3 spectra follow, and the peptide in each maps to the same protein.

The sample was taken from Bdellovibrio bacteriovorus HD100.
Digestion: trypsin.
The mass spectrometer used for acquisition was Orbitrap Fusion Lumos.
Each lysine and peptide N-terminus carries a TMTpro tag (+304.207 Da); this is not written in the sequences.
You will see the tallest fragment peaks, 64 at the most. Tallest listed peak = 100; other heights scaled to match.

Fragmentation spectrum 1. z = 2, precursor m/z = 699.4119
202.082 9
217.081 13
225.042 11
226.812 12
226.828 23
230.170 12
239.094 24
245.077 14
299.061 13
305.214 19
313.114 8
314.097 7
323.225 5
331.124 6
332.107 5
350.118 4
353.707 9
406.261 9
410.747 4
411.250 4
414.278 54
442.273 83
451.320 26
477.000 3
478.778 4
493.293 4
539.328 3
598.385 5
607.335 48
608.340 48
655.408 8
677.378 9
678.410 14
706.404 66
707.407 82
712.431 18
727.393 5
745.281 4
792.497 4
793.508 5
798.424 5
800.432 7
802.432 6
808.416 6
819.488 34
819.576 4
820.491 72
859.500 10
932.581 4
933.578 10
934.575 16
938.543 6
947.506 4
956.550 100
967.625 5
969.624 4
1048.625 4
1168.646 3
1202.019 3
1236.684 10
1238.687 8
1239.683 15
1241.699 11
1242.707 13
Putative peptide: HPFGGFK (confident, 99%)
Annotated peaks: 451.320: y1, 598.385: y2, 655.408: y3, 712.431: y4, 859.500: y5, 956.550: y6, 478.778: y6^2+, 442.273: b1, 539.328: b2, 800.432: b5, 947.506: b6, 414.278: a1, 305.214: tag ion
Likely co-fragmented peptide: TSNVLINSED, 2+, precursor 698.37. Ions: 350.118: y3, 493.293: b2, 607.335: b3, 706.404: b4, 819.488: b5

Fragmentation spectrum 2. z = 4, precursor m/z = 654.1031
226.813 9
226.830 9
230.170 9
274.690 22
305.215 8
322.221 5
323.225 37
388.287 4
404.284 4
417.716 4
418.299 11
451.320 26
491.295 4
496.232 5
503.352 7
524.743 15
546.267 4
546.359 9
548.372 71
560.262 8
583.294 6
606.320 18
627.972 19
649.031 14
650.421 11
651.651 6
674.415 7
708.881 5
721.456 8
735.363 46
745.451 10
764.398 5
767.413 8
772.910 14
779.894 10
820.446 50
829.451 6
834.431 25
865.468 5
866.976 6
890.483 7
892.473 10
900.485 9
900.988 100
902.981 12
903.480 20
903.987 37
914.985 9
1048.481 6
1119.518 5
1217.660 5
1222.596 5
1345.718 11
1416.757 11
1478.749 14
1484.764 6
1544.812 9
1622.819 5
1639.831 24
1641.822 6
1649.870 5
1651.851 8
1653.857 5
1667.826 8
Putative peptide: WDEVPQIDRDHEGALPK (confident, 99%)
Annotated peaks: 451.320: y1, 548.372: y2, 274.690: y2^2+, 890.483: y13^2+, 491.295: b1, 606.320: b2, 735.363: b3, 834.431: b4, 779.894: b10^2+, 627.972: b13^3+, 651.651: b14^3+, 305.215: tag ion

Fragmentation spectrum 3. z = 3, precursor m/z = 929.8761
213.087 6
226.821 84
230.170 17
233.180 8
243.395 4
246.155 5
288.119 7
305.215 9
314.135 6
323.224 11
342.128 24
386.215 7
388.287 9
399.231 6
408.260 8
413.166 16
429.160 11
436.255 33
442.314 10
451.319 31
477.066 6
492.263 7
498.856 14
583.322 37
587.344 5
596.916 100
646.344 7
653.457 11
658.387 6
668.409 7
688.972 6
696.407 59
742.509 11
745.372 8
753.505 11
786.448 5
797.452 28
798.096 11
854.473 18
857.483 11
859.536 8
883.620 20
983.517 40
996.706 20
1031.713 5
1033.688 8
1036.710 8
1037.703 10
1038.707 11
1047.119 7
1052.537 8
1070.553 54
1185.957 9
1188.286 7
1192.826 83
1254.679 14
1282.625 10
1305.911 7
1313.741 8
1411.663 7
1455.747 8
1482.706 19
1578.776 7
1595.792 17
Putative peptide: MFITGESPDEALPVLKK (confident, 99%)
Annotated peaks: 451.319: y1, 883.620: y2, 442.314: y2^2+, 996.706: y3, 498.856: y3^2+, 1192.826: y5, 596.916: y5^2+, 1305.911: y6, 653.457: y6^2+, 688.972: y7^2+, 859.536: y10^2+, 436.255: b1, 583.322: b2, 696.407: b3, 797.452: b4, 854.473: b5, 983.517: b6, 1070.553: b7, 1282.625: b9, 1411.663: b10, 1482.706: b11, 1595.792: b12, 1052.537: b7-18, 408.260: a1, 668.409: a3, 213.087: PD internal, 288.119: TGE internal, 314.135: ESP internal, 342.128: PDE internal, 413.166: PDEA internal, 429.160: ESPD internal, 742.509: PVLK internal, 305.215: tag ion

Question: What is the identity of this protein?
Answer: L-glutamate gamma-semialdehyde dehydrogenase (putA, Q6MNK1).

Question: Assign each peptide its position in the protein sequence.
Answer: MFITGESPDEALPVLKK (114-130), WDEVPQIDRDHEGALPK (174-190), HPFGGFK (939-945).

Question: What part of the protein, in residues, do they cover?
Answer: 4%, that is 41 of 982 residues.